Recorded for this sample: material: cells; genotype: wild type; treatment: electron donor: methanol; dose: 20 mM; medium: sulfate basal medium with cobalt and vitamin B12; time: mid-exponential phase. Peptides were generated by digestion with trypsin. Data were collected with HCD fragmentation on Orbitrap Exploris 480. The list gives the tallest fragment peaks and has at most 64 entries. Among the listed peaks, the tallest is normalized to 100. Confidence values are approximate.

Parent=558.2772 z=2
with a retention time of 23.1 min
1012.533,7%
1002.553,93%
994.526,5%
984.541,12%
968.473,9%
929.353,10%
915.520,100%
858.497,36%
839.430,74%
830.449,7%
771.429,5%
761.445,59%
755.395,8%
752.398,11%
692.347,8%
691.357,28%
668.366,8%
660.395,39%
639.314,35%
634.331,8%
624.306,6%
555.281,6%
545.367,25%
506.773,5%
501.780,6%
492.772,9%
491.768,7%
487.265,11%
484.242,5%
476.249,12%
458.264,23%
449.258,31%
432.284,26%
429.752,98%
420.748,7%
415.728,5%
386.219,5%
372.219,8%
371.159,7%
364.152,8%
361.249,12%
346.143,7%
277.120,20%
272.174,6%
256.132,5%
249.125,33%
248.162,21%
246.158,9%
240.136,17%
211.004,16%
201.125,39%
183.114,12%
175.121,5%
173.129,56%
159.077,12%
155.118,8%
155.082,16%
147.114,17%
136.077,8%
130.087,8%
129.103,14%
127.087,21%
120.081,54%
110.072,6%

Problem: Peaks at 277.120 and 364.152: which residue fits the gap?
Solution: The interval measures 87.032 and matches serine (S), residue mass 87.032.

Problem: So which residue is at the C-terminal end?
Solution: R (arginine).

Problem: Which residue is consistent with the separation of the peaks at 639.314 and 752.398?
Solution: gap=113.084; residue=leucine or isoleucine (L/I); residue mass=113.084

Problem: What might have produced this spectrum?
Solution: FESLYTEAR
Est. probability: 0.99

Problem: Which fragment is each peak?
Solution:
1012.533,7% [?]
1002.553,93% [?]
994.526,5% [?]
984.541,12% [?]
968.473,9% [y8]
929.353,10% [?]
915.520,100% [?]
858.497,36% [?]
839.430,74% [y7]
830.449,7% [?]
771.429,5% [?]
761.445,59% [?]
755.395,8% [?]
752.398,11% [y6]
692.347,8% [?]
691.357,28% [?]
668.366,8% [?]
660.395,39% [?]
639.314,35% [y5]
634.331,8% [?]
624.306,6% [?]
555.281,6% [?]
545.367,25% [?]
506.773,5% [?]
501.780,6% [?]
492.772,9% [?]
491.768,7% [?]
487.265,11% [?]
484.242,5% [?]
476.249,12% [y4]
458.264,23% [?]
449.258,31% [?]
432.284,26% [?]
429.752,98% [?]
420.748,7% [?]
415.728,5% [?]
386.219,5% [?]
372.219,8% [?]
371.159,7% [?]
364.152,8% [b3]
361.249,12% [?]
346.143,7% [b3-18]
277.120,20% [b2]
272.174,6% [?]
256.132,5% [?]
249.125,33% [a2]
248.162,21% [?]
246.158,9% [y2]
240.136,17% [?]
211.004,16% [?]
201.125,39% [?]
183.114,12% [?]
175.121,5% [y1]
173.129,56% [?]
159.077,12% [?]
155.118,8% [?]
155.082,16% [?]
147.114,17% [?]
136.077,8% [imm Y]
130.087,8% [?]
129.103,14% [?]
127.087,21% [?]
120.081,54% [imm F]
110.072,6% [?]
Looks chimeric with: LSGPTDIALTK (2+, m/z 558.32): 147.114 is y1, 201.125 is b2, 248.162 is y2, 361.249 is y3, 432.284 is y4, 545.367 is y5, 660.395 is y6, 755.395 is b8, 761.445 is y7, 858.497 is y8, 915.520 is y9, 1002.553 is y10